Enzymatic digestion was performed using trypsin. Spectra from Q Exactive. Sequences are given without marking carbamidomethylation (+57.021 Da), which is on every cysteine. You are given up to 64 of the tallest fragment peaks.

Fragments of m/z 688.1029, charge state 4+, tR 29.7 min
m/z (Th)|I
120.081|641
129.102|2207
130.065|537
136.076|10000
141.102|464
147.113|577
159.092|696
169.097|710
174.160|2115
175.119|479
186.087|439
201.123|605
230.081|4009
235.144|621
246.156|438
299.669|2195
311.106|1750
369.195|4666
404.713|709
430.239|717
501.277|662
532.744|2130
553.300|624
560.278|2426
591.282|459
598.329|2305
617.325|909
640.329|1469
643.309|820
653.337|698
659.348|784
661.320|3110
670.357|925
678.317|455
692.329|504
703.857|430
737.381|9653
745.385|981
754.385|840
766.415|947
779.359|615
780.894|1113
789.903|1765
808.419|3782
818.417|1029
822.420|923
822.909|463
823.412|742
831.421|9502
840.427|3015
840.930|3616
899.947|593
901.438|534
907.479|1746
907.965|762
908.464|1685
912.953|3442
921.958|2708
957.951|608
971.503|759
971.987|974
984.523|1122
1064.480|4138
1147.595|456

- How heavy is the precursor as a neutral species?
  Neutral mass: 2748.382 Da; formula: (m/z − 1.00728) × 4.

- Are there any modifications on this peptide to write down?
  No modifications to list.

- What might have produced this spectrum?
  {"VRVPAQDFAPHSTTATYVAPSTSFAK": 0.99}

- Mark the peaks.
  m/z 147.113: y1+
m/z 553.300: y5+
m/z 640.329: y6+
m/z 737.381: y7+
m/z 369.195: y7++
m/z 808.419: y8+
m/z 404.713: y8++
m/z 907.479: y9+
m/z 766.415: b7+
m/z 984.523: b9+
m/z 653.337: b12++
m/z 703.857: b13++
m/z 754.385: b14++
m/z 789.903: b15++
m/z 840.427: b16++
m/z 921.958: b17++
m/z 129.102: y1-H2O+
m/z 201.123: y2-NH3+
m/z 120.081: b2-NH3++
m/z 745.385: b14-H2O++
m/z 780.894: b15-H2O++
m/z 831.421: b16-H2O++
m/z 912.953: b17-H2O++
m/z 141.102: int PA-CO
m/z 169.097: int PA
m/z 136.076: immonium Y
m/z 840.930: b16++ M+1

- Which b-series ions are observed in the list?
  b7, b9, b12, b13, b14, b15, b16 and b17.

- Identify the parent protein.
  Uncharacterized protein (BN1205_107370, B6KR92), residues 14 to 39.

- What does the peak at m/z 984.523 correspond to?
  At m/z 984.523: b9+, corresponding to the first 9 residues (VRVPAQDFA), charge 1+.